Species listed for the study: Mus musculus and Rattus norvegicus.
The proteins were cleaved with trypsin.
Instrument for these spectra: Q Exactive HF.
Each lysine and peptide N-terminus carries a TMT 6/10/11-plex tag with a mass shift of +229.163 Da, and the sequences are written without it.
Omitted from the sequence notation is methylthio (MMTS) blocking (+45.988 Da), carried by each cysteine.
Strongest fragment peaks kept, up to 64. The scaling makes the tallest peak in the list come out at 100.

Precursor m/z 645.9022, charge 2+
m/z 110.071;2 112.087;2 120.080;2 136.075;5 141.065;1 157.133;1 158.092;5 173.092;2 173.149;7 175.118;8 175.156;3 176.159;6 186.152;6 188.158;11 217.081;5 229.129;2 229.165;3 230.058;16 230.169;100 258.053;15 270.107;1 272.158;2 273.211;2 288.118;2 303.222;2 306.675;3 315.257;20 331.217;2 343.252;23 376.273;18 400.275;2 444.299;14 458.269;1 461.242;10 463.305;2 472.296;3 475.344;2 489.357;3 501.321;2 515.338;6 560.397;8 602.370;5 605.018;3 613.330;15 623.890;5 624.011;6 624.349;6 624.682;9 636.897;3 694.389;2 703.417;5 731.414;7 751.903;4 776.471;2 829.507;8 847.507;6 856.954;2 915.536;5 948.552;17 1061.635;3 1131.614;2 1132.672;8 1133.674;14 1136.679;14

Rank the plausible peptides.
{"ITASEALK": 0.99}

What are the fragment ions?
230.169 [intact tag] | 270.107 [int. ASE-H2O] | 288.118 [int. ASE] | 315.257 [a1] | 343.252 [b1] | 376.273 [y1] | 444.299 [b2] | 489.357 [y2] | 515.338 [b3] | 560.397 [y3] | 602.370 [b4] | 636.897 [p-H2O^2+] | 703.417 [a5] | 731.414 [b5] | 776.471 [y5] | 829.507 [y6-H2O] | 847.507 [y6] | 915.536 [b7] | 948.552 [y7]

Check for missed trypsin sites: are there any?
There are none.

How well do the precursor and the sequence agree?
Computed m/z 645.9053, giving -4.8 ppm error.

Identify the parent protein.
Calcium/calmodulin-dependent protein kinase type II subunit delta (Camk2d, Q6PHZ2, Mus musculus), residues 261 to 268 (shared; other genes: 1).

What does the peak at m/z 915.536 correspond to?
The annotation at m/z 915.536 is b7, which stands for the first 7 residues (ITASEAL), charge 1+.